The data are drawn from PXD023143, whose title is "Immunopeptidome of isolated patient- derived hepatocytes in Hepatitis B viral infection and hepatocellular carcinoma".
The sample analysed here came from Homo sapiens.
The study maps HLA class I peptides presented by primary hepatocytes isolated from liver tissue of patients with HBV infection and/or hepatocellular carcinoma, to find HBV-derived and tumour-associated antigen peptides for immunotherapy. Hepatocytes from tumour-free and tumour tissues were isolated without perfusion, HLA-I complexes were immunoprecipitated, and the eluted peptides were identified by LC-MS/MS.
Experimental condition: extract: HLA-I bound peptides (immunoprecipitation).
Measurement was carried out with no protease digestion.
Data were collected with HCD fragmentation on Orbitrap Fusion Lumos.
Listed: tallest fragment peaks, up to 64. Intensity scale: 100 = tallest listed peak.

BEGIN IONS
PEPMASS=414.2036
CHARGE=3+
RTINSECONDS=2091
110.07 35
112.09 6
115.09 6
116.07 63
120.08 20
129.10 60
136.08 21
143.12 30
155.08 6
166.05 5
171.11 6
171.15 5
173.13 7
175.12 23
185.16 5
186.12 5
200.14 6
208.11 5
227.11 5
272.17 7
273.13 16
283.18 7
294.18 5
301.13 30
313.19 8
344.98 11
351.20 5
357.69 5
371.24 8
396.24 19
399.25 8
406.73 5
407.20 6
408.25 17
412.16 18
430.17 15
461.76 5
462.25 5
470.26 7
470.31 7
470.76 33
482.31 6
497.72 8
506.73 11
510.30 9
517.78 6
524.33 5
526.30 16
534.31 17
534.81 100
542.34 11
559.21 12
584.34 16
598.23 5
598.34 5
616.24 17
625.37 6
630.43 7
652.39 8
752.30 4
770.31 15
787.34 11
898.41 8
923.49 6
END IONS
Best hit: HYEEGPGKNLP [very strong]
Elemental formula: C55H81N15O18; Calculated monoisotopic mass: 1239.5884 Da; Mass error: +0.5 ppm; Intensity explained: 35%; Bonds covered: 8 of 10; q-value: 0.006; Protein's organism: Homo sapiens; Measured neutral mass: 1239.589 Da; Stretches of unproven order: H1-Y2, P6-G7
Fragment assignments:
ion	m/z
y1	116.07
y6	625.37
y6^2+	313.19
b2	301.13
b3	430.17
b4	559.21
b5	616.24
b7	770.31
b8	898.41
b9^2+	506.73
b3-18	412.16
b5-18	598.23
b7-18	752.30
b9-18^2+	497.72
a2	273.13
PGK internal	283.18
PGKNL internal	510.30
H immonium	110.07
Y immonium	136.08